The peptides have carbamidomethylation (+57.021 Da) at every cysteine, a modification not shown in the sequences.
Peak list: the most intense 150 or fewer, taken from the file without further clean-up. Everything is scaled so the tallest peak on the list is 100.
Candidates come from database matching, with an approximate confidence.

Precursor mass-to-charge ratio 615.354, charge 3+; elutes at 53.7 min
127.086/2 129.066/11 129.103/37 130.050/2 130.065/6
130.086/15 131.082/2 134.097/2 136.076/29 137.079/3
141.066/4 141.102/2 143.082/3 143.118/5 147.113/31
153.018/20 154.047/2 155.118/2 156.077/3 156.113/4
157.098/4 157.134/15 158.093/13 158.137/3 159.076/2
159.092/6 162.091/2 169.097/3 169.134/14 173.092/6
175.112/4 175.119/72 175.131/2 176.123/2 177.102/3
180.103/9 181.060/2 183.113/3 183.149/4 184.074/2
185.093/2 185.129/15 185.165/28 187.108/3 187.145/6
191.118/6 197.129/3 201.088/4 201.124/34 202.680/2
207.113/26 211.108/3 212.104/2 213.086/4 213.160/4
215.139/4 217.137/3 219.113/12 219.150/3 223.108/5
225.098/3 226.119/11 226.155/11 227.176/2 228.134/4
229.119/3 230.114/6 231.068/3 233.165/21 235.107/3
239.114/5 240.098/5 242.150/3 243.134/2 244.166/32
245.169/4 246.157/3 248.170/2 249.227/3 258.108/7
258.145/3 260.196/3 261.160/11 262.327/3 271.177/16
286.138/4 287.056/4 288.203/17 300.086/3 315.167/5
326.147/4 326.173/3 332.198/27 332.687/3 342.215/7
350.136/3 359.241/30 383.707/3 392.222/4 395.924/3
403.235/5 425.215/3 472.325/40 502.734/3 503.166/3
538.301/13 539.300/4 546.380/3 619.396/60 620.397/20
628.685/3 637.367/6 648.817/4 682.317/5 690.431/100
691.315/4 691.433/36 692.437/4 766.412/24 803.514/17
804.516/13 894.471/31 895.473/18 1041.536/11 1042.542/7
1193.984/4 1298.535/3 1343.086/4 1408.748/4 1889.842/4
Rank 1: VITHSVEQFLAFLALR
Probability correct: 0.99
Formula: C87H138N22O22
Monoisotopic mass: 1843.0356 Da
Intensity explained: 63%
Bond coverage: 12 of 15
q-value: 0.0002
Measured neutral mass: 1843.040 Da
Assignments:
- int LA-CO, 157.13
- y_1-NH3, 158.09
- int LA-CO M+1, 158.14
- int SV-H2O, 169.10
- y_1, 175.12
- y_1 M+1, 176.12
- int LA, 185.13
- a_2, 185.17
- int SV, 187.11
- int IT-CO, 187.15
- int AF-CO, 191.12
- int IT-H2O, 197.13
- int VE-CO, 201.12
- int VE-H2O, 211.11
- b_2, 213.16
- int IT, 215.14
- int AF, 219.11
- int HS, 225.10
- int VE, 229.12
- int EQ-CO, 230.11
- int FL-CO, 233.17
- int TH, 239.11
- int EQ-H2O, 240.10
- int EQ, 258.11
- int FL, 261.16
- y_2-NH3, 271.18
- y_2, 288.20
- int THS, 326.15
- int FLA, 332.20
- y_3-NH3, 342.22
- y_3, 359.24
- b_7++, 383.71
- int AFLA, 403.24
- int THSV, 425.22
- y_4, 472.33
- b_5, 538.30
- b_5 M+1, 539.30
- y_5, 619.40
- y_5 M+1, 620.40
- b_6, 637.37
- y_6, 690.43
- y_6 M+1, 691.43
- y_6 M+2, 692.44
- b_7, 766.41
- y_7, 803.51
- y_7 M+1, 804.52
- b_8, 894.47
- b_8 M+1, 895.47
- b_9, 1041.54
- b_9 M+1, 1042.54

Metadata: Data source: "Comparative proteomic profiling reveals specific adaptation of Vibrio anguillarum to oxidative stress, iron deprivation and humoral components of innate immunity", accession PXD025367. Sample: Vibrio anguillarum. Protein cleavage by trypsin. Measured on Q Exactive (HCD).